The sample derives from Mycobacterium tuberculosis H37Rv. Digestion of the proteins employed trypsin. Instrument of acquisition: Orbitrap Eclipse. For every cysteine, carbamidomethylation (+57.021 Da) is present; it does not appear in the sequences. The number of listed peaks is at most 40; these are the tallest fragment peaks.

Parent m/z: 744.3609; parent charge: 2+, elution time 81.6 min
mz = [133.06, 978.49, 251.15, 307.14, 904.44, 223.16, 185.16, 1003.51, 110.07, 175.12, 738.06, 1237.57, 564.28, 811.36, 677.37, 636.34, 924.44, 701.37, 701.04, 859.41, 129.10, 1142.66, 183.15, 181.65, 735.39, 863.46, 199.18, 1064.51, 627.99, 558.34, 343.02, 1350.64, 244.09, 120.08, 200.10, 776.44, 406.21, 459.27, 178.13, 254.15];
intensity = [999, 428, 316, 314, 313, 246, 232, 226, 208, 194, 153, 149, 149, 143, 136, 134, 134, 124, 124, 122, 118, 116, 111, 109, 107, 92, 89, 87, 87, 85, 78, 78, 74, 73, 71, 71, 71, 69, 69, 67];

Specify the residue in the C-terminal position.
Lysine, K.

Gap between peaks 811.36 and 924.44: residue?
The observed gap, 113.08, agrees with the residue mass of leucine or isoleucine (L/I), 113.08.

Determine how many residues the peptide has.
12 residues in total.

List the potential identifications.
HLDCWVLGTVCK - very strong

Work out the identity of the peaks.
  307.14 y2
  406.21 y3
  564.28 y5
  677.37 y6
  776.44 y7
  1237.57 y10
  1350.64 y11
  251.15 b2
  811.36 b6
  924.44 b7
  129.10 y1-H2O
  1064.51 b9-H2O
  223.16 a2
  110.07 imm(H)

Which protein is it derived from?
Phosphoribosylformylglycinamidine cyclo-ligase (purM, I6Y4V6), residues 336 to 347.

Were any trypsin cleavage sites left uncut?
Zero missed sites.

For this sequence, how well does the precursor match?
The theoretical m/z is 744.3603, which gives an error of +0.8 ppm.